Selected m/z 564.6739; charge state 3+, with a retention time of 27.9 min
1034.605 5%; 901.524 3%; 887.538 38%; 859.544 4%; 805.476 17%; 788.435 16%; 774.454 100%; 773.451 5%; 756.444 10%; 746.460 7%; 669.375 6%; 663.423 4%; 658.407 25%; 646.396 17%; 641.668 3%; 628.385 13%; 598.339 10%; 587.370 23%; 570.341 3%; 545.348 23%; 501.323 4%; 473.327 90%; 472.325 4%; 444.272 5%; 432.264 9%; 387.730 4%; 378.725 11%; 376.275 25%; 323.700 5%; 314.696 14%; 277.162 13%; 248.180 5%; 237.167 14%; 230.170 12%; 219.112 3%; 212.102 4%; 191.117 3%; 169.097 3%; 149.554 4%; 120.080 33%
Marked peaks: 774.454 b5; 473.327 y2; 887.538 b6; 120.080 F immonium; 658.407 y4; 376.275 y1; 545.348 b3; 587.370 y3; 805.476 y5; 646.396 b4; 237.167 y2++; 628.385 b4-H2O; 230.170 cleaved tag; 756.444 b5-H2O; 432.264 b2; 746.460 a5; 1034.605 b7; 212.102 NP internal; 859.544 a6; 219.112 FA internal; 901.524 y6-NH3; 570.341 y3-NH3; 191.117 FA-CO internal
Match: (+229.16)-TTLTQIFANPK(+229.16)
Conf.: very strong
PTMs: a TMT 6/10/11-plex tag on the N-terminus and a TMT 6/10/11-plex tag on K11; Elemental formula: C72[13C]8H132N16[15N]2O21; Calculated monoisotopic mass: 1691.0024 Da; Backbone bonds with an ion: 9 of 10; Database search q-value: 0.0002; Protein match: von Willebrand domain-containing protein (CTHT_0003900, G0RZR5); Position in protein: 49-59; Species: Chaetomium thermophilum; Neutral mass: 1691.000 Da

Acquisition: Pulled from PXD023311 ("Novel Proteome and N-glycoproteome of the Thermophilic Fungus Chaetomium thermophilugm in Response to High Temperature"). Organism of origin: Thermochaetoides thermophila. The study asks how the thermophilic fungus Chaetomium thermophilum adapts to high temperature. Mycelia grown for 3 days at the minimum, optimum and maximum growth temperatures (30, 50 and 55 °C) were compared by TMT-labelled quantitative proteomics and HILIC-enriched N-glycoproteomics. Sample details: strain: CGMCC 3.17990; material: mycelium; medium: CCM medium; time: 3 days growth; temperature: 30, 50 and 55 °C mixed in one TMT set; fraction: 14. Peptides were produced with trypsin as the protease. The instrument in this experiment was Q Exactive Plus; ions were fragmented by HCD.